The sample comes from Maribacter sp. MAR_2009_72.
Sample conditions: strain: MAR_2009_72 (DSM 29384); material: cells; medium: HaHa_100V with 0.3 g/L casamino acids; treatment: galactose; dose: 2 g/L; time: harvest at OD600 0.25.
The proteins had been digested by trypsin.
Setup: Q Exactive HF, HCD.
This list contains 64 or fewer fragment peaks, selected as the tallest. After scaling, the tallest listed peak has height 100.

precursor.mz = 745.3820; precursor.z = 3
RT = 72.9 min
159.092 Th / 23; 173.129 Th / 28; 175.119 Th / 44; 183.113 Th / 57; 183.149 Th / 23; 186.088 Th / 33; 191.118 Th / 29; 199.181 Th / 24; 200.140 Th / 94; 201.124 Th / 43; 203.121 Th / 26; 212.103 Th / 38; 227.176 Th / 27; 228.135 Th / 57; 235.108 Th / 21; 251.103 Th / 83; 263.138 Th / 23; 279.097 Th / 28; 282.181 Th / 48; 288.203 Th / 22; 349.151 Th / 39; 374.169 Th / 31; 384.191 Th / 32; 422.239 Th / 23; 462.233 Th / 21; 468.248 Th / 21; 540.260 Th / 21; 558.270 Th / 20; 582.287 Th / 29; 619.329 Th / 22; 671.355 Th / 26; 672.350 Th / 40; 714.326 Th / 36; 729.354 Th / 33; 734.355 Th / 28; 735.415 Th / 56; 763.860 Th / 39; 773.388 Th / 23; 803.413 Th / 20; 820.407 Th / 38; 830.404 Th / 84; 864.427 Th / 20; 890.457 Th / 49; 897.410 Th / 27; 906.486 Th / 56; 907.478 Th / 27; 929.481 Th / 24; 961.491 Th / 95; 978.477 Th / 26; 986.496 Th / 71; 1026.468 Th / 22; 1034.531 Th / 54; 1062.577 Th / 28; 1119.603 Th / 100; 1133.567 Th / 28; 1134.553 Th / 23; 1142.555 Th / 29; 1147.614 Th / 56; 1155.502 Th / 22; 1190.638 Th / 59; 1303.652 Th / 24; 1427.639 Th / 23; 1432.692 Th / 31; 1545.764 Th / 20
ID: QVYANILEDNIASMHLFQK (confidence 99%)
Mods: none; Elemental formula: C100H156N26O30S; Calculated mass: 2233.1201 Da; Mass error: +1.8 ppm; Matched intensity: 25%; Bonds covered: 9 of 18; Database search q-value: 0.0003; Stretches of unproven order: Q1-V2, Y3-A4, N5-I6, D9-I11, M14-L16, F17-K19
Peaks accounted for: {"y3 +FQK": 422.239, "y6 +MHL": 803.413, "y7 +S": 890.457, "y8 +A": 961.491, "y11 +DNI": 1303.652, "y12 +E": 1432.692, "y13 +L": 1545.764, "y13++": 773.388, "b2 +QV": 228.135, "b4 +YA": 462.233, "b3-NH3": 374.169, "b5-H2O": 558.270, "b6-H2O": 671.355, "b10-H2O": 1142.555, "a2": 200.140, "int(YAN)": 349.151}